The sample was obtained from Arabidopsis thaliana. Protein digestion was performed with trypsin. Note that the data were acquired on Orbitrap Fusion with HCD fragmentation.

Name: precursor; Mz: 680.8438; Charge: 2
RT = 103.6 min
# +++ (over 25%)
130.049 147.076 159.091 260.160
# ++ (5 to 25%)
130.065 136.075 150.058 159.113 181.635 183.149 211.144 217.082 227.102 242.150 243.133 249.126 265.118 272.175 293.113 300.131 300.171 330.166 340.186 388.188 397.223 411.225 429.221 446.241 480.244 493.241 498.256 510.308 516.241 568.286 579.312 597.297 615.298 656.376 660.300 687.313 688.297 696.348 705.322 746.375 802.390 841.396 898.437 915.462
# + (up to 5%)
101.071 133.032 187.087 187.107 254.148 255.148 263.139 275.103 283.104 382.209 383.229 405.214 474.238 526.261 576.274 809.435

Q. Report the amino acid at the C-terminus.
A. Glutamine, Q.

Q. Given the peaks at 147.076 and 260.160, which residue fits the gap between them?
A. The gap comes to 113.084. The residue that fits is leucine or isoleucine (L/I), residue mass 113.084.

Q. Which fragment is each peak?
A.
mz,ion
101.07,Imm-Q
130.05,y1-NH3
136.08,Imm-Y
147.08,y1
159.09,Imm-W
183.15,internal PL-CO
211.14,internal PL
242.15,y2-H2O
243.13,y2-NH3
260.16,y2
265.12,a2
272.18,internal LW-CO
275.10,b2-H2O
293.11,b2
300.13,internal QGN
300.17,internal LW
382.21,internal GNPL
388.19,b3-H2O
397.22,internal PLW
405.21,internal YLQ
446.24,y3
510.31,internal PLWL
516.24,b4-H2O
656.38,y5
687.31,b6-H2O
688.30,b6-NH3
705.32,b6
898.44,b8-NH3
915.46,b8

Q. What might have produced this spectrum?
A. EYLQGNPLWLQ
P(correct): 0.98
Other candidates: none found

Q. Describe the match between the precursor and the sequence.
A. By calculation the m/z is 680.8484, which means an error of -6.8 ppm.